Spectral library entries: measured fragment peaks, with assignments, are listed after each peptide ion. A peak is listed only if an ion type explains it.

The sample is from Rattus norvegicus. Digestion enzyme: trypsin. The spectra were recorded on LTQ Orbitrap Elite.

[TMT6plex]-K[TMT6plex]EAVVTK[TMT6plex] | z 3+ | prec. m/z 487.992
- 230.170:100 <tag ion>
- 358.739:23 <b2++>
- 376.276:44 <y1>
- 394.257:31 <b3++>
- 443.792:32 <b4++>
- 477.324:31 <y2>
- 493.326:16 <b5++>
- 576.392:33 <y3>
- 675.461:10 <y4>
Certainty: very high, 98%

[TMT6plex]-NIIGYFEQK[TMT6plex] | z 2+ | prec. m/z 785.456
- 120.081:9 <imm F>
- 136.076:15 <imm Y>
- 230.170:100 <tag ion>
- 316.218:14 <a1>
- 344.213:76 <b1>
- 376.276:47 <y1>
- 429.303:40 <a2>
- 457.297:65 <b2>
- 504.334:25 <y2>
- 542.387:9 <a3>
- 570.381:33 <b3>
- 627.402:25 <b4>
- 633.377:16 <y3>
- 762.476:8 <a5>
- 776.942:13 <p-NH3++>
- 780.446:18 <y4>
- 790.468:18 <b5>
- 937.537:10 <b6>
- 1000.531:44 <y6>
- 1066.581:8 <b7>
- 1067.582:8 <b7 isotope>
Certainty: very high, 99%

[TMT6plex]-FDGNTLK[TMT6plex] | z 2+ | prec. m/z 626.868
- 230.170:100 <tag ion>
- 349.244:10 <a1>
- 376.276:42 <y1>
- 377.239:13 <b1>
- 489.359:11 <y2>
- 492.266:31 <b2>
- 549.286:5 <b3>
- 590.407:6 <y3>
- 617.863:6 <p-H2O++>
- 618.359:6 <p-NH3++>
- 635.336:5 <a4>
- 663.330:12 <b4>
- 736.381:6 <a5>
- 761.472:24 <y5>
- 764.378:11 <b5>
- 876.500:13 <y6>
Certainty: very high, 99%

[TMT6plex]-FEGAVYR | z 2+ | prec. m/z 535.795
- 112.087:11 <imm R-NH3>
- 136.076:100 <imm Y>
- 158.092:23 <y1-NH3>
- 175.119:88 <y1>
- 230.170:94 <tag ion>
- 321.156:32 <y2-NH3>
- 338.182:10 <y2>
- 377.238:11 <b1>
- 506.281:16 <b2>
- 563.303:27 <b3>
- 565.309:29 <y5>
- 606.345:24 <a4>
- 634.340:90 <b4>
- 694.353:21 <y6>
- 705.415:16 <a5>
- 733.409:45 <b5>
Certainty: very high, 99%

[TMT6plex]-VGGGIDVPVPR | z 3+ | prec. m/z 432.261
- 169.134:40 <internal VP-CO>
- 175.119:25 <y1>
- 197.128:16 <internal VP>
- 230.170:50 <tag ion>
- 234.649:13 <y4++>
- 255.145:34 <y2-NH3>
- 272.172:56 <y2>
- 301.244:11 <a1>
- 329.238:19 <b1>
- 371.240:11 <y3>
- 443.283:10 <b3>
- 468.293:100 <y4>
- 472.310:11 <a4>
- 500.303:60 <b4>
- 585.392:16 <a5>
- 613.387:17 <b5>
- 682.389:12 <y6>
- 728.414:80 <b6>
Certainty: very high, 99%